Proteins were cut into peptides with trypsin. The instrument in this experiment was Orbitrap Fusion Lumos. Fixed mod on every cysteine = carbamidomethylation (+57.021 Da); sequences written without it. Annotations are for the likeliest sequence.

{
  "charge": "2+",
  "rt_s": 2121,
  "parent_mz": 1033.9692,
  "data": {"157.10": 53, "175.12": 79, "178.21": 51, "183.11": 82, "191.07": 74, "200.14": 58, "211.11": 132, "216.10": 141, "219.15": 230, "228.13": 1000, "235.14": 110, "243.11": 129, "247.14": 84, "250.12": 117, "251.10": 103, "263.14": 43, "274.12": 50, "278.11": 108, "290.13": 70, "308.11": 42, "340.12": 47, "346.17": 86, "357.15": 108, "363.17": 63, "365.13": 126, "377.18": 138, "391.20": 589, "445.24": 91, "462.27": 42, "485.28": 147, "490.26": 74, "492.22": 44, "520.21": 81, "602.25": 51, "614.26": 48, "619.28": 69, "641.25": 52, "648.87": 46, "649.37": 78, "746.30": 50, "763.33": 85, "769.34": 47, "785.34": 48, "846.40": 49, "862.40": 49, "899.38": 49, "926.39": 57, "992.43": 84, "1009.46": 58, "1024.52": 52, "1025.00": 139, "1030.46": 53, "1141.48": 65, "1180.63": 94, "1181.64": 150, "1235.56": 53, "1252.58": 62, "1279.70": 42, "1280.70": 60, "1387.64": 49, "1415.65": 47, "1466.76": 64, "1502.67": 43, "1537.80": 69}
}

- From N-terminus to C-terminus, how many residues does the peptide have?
  Number of residues: 17.

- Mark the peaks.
  228.13 b2 | 391.20 b3 | 377.18 internal NYV | 211.11 b2-17 | 357.15 internal NQN | 992.43 b8-17 | 520.21 internal NQNY | 490.26 b4 | 191.07 y2 | 290.13 y3 | 363.17 internal SQF | 1252.58 b10 | 200.14 a2 | 1009.46 b8 | 1235.56 b10-17 | 602.25 y10-18^2 | 846.40 b7 | 1415.65 b11 | 1502.67 b12 | 462.27 a4

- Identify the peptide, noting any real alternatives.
  LNYVNQNYKDYSQFVGD
Conf.: 0.99